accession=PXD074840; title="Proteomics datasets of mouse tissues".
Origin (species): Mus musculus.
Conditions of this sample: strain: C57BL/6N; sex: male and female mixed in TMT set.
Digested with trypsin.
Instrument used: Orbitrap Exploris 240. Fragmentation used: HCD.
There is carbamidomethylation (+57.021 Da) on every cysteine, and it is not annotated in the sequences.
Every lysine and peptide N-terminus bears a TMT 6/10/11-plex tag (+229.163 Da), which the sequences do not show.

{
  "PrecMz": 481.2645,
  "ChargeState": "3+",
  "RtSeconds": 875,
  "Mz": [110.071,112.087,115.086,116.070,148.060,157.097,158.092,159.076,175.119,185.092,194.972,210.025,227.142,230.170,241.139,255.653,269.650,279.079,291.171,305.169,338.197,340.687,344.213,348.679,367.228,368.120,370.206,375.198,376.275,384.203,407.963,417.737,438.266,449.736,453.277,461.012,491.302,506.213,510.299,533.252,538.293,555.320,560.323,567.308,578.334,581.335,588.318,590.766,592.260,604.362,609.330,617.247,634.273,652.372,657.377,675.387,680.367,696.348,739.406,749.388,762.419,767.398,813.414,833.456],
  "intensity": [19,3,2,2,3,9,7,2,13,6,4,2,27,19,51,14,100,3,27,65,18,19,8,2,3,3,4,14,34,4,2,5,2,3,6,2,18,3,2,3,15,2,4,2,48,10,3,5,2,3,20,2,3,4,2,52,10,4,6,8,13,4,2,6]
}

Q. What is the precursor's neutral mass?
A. The calculation (m/z − 1.00728) × 3 returns 1440.772 Da.

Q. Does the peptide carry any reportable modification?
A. Nope.

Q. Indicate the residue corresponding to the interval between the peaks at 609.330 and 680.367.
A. Gap of 71.037 observed, consistent with residue mass 71.037 for alanine (A).

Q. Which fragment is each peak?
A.
- immonium H, 110.071
- internal-SP-CO, 157.097
- internal-AS, 159.076
- internal-SP, 185.092
- tag ion, 230.170
- b3++, 241.139
- b4++, 269.650
- b5++, 305.169
- y4++, 338.197
- b6++, 340.687
- b2+, 344.213
- b7-H2O++, 375.198
- y1+, 376.275
- b7++, 384.203
- a3+, 453.277
- y2+, 491.302
- a4+, 510.299
- b4+, 538.293
- y3-H2O+, 560.323
- y3+, 578.334
- a5+, 581.335
- b5+, 609.330
- a6+, 652.372
- y4-H2O+, 657.377
- y4+, 675.387
- b6+, 680.367
- a7+, 739.406
- b7-H2O+, 749.388
- y5+, 762.419
- b7+, 767.398
- y6+, 833.456

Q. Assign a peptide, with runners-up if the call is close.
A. GGHGAASPSDK, very strong, 99%

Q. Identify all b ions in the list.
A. b2, b3, b4, b5, b6 and b7.

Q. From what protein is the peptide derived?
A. Cytoskeleton-associated protein 4 (Ckap4, Q8BMK4), residues 11 to 21.

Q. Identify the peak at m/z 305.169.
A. It is b5++ at m/z 305.169: the first 5 residues (GGHGA), charge 2+.

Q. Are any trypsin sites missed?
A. Zero.